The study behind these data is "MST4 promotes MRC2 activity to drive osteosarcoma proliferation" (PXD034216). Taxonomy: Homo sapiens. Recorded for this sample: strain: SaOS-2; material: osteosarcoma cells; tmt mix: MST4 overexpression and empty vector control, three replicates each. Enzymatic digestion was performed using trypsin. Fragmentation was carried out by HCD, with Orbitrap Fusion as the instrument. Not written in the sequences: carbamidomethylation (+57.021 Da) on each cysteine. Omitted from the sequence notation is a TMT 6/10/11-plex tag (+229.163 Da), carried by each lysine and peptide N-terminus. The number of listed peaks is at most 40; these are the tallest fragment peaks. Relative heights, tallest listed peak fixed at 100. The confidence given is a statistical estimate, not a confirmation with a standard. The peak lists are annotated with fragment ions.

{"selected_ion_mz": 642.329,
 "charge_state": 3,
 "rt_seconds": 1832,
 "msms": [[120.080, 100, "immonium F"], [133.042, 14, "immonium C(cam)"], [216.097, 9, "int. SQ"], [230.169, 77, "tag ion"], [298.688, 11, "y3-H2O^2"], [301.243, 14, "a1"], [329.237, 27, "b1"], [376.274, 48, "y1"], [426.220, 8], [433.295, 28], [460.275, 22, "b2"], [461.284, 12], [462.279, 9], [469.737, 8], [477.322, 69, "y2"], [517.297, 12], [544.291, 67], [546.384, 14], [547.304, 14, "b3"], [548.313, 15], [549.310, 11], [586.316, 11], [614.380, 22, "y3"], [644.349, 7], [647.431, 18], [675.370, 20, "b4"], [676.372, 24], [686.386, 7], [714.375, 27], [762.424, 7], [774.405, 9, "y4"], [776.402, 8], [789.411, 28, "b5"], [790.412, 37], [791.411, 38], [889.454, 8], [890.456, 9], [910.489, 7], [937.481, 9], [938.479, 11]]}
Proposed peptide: VMSQNFTNCHTK (firm, 99%)
Modifications: only the fixed ones; Calculated monoisotopic mass: 1923.9701 Da; Bonds covered: 9 of 11; Protein: Ras GTPase-activating protein-binding protein 1 (G3BP1, Q13283); Position in protein: 65-76; Protein's organism: Homo sapiens; Measured neutral mass: 1923.965 Da; Stretches of unproven order: F6-N8